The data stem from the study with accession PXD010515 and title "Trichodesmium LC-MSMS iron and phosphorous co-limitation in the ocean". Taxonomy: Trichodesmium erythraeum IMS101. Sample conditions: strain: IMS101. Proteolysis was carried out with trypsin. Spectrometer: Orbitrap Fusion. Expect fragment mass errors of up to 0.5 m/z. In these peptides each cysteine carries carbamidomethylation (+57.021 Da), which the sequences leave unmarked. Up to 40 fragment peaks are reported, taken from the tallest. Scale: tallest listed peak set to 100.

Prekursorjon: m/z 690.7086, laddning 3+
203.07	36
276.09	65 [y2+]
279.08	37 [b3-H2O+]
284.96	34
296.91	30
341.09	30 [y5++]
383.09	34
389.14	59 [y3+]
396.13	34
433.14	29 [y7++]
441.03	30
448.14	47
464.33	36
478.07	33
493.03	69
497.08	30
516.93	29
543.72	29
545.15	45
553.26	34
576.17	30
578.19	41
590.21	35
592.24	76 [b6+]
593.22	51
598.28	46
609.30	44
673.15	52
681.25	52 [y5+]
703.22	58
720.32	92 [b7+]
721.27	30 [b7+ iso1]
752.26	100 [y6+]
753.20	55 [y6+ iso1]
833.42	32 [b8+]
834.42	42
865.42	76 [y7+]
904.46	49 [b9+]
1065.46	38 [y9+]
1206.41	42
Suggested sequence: [Gln->pyro-Glu]-QGKPVVQLATEAIAEYLEK
Assignment confidence: 0.99
Mods: cyclisation to pyroglutamate on the N-terminus
Calculated monoisotopic mass: 2069.1045 Da
Matched intensity: 45%
Cleavages seen: 10 of 18
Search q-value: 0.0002
Observed mass: 2069.104 Da